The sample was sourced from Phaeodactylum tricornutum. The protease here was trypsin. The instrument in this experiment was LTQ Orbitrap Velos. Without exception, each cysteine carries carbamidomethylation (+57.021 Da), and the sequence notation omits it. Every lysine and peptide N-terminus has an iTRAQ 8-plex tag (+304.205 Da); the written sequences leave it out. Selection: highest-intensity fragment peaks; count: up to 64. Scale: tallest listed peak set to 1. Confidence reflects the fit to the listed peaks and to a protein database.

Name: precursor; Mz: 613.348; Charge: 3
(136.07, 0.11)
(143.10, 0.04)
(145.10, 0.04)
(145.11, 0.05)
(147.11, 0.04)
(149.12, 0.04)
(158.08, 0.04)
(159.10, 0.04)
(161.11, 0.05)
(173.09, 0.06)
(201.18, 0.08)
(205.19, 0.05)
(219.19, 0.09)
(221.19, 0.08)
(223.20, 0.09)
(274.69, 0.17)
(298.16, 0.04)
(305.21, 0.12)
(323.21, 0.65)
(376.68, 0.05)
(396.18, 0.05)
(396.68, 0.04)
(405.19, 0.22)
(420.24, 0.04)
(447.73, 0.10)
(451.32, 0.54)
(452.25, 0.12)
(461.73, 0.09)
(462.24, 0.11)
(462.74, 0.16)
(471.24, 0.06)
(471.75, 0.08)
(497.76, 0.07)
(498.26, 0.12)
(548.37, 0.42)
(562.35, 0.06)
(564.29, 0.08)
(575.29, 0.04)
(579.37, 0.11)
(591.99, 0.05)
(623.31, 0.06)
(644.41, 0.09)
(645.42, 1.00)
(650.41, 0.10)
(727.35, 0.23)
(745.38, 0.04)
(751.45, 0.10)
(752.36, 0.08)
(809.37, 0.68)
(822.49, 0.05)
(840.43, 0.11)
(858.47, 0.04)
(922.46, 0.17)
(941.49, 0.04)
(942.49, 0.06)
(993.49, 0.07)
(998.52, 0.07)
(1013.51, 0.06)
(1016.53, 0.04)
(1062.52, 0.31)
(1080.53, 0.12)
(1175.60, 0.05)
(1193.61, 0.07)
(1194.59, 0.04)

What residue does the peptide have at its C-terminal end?
Lysine, K.

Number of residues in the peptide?
Peptide length = 12 residues.

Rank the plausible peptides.
1. M[+15.9949]GNEGIASLPPK (prob. 99%)

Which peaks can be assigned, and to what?
451.32 = y1, 548.37 = y2, 274.69 = y2(2+), 645.42 = y3, 323.21 = y3(2+), 452.25 = b1, 623.31 = b3, 752.36 = b4, 809.37 = b5, 922.46 = b6, 993.49 = b7, 1080.53 = b8, 1193.61 = b9, 745.38 = b5-64, 1062.52 = b8-18, 1175.60 = b9-18

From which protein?
Long-chain acyl-CoA synthetase 4 (U5TS58), residues 19 to 30 (shared; other genes: 1).

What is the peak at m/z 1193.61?
m/z 1193.61 = b9; the first 9 residues (MGNEGIASL), charge 1+.

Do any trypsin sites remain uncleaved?
No missed cleavages.